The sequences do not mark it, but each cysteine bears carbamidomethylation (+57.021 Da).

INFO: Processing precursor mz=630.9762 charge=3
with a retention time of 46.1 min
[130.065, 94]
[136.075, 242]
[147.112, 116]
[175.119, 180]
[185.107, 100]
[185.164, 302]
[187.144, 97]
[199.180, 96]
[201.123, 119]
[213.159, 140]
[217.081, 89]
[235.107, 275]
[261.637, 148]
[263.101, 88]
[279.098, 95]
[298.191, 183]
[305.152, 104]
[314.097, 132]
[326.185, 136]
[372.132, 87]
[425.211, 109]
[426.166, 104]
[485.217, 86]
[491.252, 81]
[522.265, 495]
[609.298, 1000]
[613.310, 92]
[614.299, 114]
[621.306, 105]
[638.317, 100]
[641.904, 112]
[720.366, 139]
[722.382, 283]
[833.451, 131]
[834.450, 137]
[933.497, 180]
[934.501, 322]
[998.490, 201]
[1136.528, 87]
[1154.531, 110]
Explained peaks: imm Y = 136.075, y(1) = 175.119, a(2) = 185.164, VT internal = 201.123, b(2) = 213.159, TD internal = 217.081, DF-CO internal = 235.107, y(4)^2 = 261.637, DF internal = 263.101, YD internal = 279.098, y(5)^2 = 305.152, y(3) = 425.211, YDF internal = 426.166, b(4) = 491.252, y(4) = 522.265, y(5) = 609.298, b(5) = 638.317, y(6) = 722.382, y(10)-H2O = 1136.528, y(10) = 1154.531
Peptide: VLYDFVTDDTISPYSR [99%]
Elemental formula: C86H127N19O29
Precursor mass error: +1.1 ppm
Intensity explained: 61%
Bonds covered: 9 of 15
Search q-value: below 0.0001
From protein: Sphingolipid delta(4)-desaturase DES1 (DEGS1, A0A8C0SPX9)
Residues: 296-311
Measured neutral mass: 1889.907 Da
Order taken from the database: V1-L2, Y3-D4, T7-T10, Y14-S15

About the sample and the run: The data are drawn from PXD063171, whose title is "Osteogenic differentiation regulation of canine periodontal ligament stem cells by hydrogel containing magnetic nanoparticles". The sample is from Canis lupus lupus. Conditions of this sample: material: periodontal ligament stem cells. Digestion was done with trypsin. MS instrument: Q Exactive.